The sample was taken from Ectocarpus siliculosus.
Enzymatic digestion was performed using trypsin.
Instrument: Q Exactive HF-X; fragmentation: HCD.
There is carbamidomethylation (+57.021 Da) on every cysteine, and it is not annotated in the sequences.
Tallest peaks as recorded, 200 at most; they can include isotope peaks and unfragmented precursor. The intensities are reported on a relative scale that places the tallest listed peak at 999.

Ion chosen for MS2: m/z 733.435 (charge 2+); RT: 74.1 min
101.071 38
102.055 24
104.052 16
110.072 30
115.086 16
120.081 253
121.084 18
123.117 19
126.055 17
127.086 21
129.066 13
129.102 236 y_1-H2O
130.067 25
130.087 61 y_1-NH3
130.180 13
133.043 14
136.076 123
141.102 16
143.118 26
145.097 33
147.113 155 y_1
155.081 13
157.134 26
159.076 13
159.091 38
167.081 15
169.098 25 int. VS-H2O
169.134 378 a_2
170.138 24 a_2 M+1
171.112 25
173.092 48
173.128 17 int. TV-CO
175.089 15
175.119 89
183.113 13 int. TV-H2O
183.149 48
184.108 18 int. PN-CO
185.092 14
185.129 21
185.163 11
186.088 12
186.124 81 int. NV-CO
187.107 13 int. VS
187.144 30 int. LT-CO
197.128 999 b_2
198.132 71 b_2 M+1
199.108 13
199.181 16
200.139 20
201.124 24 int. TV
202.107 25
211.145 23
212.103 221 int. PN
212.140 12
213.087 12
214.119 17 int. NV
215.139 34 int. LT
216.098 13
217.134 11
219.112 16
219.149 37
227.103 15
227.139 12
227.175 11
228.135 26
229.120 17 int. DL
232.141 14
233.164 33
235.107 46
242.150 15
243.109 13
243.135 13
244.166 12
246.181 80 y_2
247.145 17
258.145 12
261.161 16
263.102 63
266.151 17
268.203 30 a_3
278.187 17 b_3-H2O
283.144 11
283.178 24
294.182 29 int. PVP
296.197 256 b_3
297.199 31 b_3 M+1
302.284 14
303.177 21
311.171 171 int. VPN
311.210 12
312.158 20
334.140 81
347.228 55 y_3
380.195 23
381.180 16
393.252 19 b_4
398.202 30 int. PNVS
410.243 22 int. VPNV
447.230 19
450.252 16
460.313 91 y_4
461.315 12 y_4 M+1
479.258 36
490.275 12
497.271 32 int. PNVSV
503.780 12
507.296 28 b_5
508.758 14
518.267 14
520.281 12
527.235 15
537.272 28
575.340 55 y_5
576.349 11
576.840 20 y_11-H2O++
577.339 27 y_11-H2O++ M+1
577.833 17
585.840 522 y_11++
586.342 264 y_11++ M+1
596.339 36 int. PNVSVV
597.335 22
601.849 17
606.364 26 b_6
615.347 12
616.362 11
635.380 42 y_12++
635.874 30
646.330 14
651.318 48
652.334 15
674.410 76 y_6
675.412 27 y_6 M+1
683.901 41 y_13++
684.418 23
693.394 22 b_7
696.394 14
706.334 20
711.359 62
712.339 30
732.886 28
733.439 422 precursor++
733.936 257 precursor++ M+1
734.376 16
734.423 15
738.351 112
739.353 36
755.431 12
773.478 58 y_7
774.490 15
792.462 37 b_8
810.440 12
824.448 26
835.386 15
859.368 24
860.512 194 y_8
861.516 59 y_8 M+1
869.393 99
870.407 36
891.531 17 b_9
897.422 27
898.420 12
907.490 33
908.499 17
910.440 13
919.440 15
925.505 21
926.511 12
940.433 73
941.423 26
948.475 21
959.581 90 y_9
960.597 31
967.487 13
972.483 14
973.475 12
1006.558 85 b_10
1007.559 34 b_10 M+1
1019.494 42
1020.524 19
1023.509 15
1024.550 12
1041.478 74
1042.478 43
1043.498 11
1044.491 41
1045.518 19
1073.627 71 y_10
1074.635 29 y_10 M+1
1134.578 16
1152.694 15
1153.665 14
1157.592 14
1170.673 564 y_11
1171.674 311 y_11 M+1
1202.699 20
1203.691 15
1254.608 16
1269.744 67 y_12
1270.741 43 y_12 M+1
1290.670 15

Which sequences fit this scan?
VPVPNVSVVDLTVK
Conf.: 99%

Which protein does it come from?
Glyceraldehyde 3-phosphate dehydrogenase alternative name: imm downregulated 12 (GAP, D7FMT2), residues 212 to 225.

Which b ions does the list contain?
b2, b3, b4, b5, b6, b7, b8, b9 and b10.

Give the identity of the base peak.
Ion: b_2. m/z: 197.128. Corresponds to the first 2 residues (VP), charge 1+.